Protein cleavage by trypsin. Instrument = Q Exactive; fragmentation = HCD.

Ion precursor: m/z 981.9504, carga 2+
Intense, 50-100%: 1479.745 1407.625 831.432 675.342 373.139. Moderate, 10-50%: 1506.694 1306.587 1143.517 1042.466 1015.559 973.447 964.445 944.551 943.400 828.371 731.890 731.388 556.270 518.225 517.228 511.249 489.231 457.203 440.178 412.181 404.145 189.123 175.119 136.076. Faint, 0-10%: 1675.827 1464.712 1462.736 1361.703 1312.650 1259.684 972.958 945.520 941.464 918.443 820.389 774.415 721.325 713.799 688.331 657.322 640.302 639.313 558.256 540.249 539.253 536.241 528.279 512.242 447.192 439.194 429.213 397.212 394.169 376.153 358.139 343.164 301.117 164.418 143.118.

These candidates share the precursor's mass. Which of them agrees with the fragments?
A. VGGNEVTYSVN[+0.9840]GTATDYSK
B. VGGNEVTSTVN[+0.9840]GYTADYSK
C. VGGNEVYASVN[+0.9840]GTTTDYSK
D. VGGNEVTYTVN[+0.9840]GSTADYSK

Option D: VGGNEVTYTVN[+0.9840]GSTADYSK.

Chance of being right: 98%
Peak assignments: 136.076 = Y immonium, 301.117 = int GNE, 343.164 = int NEV, 358.139 = int GGNE, 397.212 = y3, 429.213 = a5, 439.194 = b5-H2O, 440.178 = b5-NH3, 457.203 = b5, 512.242 = y4, 528.279 = a6, 539.253 = b6-NH3, 556.270 = b6, 639.313 = b7-H2O, 640.302 = b7-NH3, 657.322 = b7, 820.389 = b8, 828.371 = y8, 943.400 = y9, 972.958 = parent-H2O^2, 973.447 = parent-NH3^2, 1042.466 = y10, 1143.517 = y11, 1306.587 = y12, 1407.625 = y13, 1506.694 = y14